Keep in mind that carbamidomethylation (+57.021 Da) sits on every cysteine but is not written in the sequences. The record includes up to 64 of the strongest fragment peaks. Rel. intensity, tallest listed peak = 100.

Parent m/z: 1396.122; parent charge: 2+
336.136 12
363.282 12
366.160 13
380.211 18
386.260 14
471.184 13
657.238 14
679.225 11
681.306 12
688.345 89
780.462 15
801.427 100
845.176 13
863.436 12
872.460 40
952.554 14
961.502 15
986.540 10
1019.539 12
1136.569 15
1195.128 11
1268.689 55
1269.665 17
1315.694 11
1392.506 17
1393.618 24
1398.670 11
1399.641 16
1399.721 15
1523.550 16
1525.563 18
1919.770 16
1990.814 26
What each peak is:
ion	m/z
y6+	688.35
y7+ +L	801.43
y8+ +A	872.46
y11+ +PWL	1268.69
y12+ +M	1399.72
b11+	1392.51
b12+ +M	1523.55
b15+ +PWL	1919.77
b16+ +A	1990.81
Peptide call: DQESFDEYYSQMPWLALPFGDPR [toss-up, 60%]; alternatively none of these [toss-up, 40%]
Neutral mass: 2790.229 Da

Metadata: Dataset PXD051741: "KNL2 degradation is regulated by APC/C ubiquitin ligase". Sampled organism(s): Arabidopsis thaliana. Conditions of this sample: extract: IgG bead affinity purification, in-gel tryptic digest. For digestion, trypsin was used. Spectra were acquired on maXis.